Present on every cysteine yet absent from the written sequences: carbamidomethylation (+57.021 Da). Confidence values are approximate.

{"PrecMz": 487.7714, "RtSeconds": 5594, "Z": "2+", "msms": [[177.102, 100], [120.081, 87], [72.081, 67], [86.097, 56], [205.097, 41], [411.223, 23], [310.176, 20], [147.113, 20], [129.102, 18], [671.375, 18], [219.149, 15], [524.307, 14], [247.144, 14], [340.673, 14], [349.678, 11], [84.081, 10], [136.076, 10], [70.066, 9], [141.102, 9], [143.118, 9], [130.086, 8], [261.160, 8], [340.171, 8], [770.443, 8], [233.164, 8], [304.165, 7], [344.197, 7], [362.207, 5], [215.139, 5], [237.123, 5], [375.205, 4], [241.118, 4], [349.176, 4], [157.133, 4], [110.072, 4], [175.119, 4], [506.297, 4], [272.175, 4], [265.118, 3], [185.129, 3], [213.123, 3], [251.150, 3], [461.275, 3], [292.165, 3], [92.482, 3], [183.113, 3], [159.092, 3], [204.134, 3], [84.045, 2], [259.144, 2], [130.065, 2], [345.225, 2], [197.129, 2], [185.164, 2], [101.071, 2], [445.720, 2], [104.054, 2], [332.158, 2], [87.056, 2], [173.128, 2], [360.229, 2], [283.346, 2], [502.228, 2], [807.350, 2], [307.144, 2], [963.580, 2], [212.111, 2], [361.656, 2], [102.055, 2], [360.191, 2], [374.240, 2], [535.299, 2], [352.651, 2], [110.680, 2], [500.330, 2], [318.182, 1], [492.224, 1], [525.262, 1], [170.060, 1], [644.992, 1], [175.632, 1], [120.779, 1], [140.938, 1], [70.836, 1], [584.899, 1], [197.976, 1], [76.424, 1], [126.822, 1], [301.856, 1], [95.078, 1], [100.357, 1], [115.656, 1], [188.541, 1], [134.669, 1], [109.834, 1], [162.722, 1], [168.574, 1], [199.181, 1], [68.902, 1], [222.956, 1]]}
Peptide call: GFVFITYK 99%
Molecular formula: C50H71N9O11; Calculated monoisotopic mass: 973.5273 Da; Precursor error: +1.0 ppm; Share of listed intensity explained: 76%; Cleavages seen: 6 of 7; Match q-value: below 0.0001; Protein match: Heterogeneous nuclear ribonucleoprotein A/B (A0A8C4FFV7); Protein positions: 197-204; Neutral mass: 973.528 Da
Peak labels: imm V 72.081 | imm K-NH3 84.081 | imm L/I 86.097 | imm F 120.081 | y1-H2O 129.102 | y1-NH3 130.086 | imm Y 136.076 | y1 147.113 | a2 177.102 | int IT-H2O 197.129 | b2 205.097 | int IT 215.139 | int FV-CO 219.149 | int FI-CO 233.164 | int TY-CO 237.123 | int FV 247.144 | int FI 261.160 | int TY 265.118 | y2-H2O 292.165 | b3 304.165 | y2 310.176 | int FIT-H2O 344.197 | int VFI 360.229 | int FIT 362.207 | y3 411.223 | int VFIT 461.275 | y4-H2O 506.297 | y4 524.307 | y5 671.375 | y6 770.443

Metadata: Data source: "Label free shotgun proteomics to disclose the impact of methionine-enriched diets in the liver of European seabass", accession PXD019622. Sample: Dicentrarchus labrax. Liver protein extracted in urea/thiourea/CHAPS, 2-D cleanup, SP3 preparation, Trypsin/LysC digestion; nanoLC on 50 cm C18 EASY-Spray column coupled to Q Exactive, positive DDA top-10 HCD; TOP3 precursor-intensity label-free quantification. Sample details: material: liver; time: 85 days of feeding. Digested with trypsin. Acquisition instrument: Q Exactive.